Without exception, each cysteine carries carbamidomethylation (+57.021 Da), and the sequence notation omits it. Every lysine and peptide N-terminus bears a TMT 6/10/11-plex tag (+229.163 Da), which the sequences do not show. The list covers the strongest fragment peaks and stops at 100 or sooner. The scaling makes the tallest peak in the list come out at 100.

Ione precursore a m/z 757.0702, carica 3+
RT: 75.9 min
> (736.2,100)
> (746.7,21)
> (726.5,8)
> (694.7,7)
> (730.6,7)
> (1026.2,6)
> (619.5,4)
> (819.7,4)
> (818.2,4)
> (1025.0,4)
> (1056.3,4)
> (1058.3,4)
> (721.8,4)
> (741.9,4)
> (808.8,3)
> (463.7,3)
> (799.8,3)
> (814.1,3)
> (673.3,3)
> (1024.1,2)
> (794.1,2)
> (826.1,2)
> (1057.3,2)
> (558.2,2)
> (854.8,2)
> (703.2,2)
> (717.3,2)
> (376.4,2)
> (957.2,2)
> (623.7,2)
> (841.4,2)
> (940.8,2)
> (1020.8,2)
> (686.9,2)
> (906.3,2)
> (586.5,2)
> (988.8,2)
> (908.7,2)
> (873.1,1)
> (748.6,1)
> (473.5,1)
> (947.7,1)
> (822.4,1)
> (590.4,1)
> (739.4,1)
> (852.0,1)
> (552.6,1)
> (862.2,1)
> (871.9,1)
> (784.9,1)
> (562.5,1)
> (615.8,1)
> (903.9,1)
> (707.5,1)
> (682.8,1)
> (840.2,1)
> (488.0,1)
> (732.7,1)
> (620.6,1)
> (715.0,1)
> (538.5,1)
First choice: CAEIDREM(+15.99)ISSLGVSK, 0.99
PTMs: oxidation on M8; Elemental formula: C89[13C]8H167N23[15N]2O32S2; Theoretical neutral mass: 2268.1859 Da; Mass error: +1.2 ppm; Matched intensity: 5%; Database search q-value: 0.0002; From protein: DNA repair protein RAD50 (RAD50, Q92878); Measured neutral mass: 2268.189 Da; Order not shown by the fragments: C1-S10, S11-L12, V14-K16
Fragment matches:
y4	619.5
y4+i	620.6
y6	819.7
b12(2+)	826.1
b13(2+)	854.8

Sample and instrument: Species of origin: Homo sapiens. Experimental condition: run type: fraction series; material: hiPSC-derived pancreatic endocrine cells and adult pancreatic islets (mixed in TMT pool); extract: basic pH reversed-phase peptide fraction. Proteolysis was carried out with trypsin. Instrument: Orbitrap Fusion, CID. Expect fragment mass errors of up to 0.5 m/z.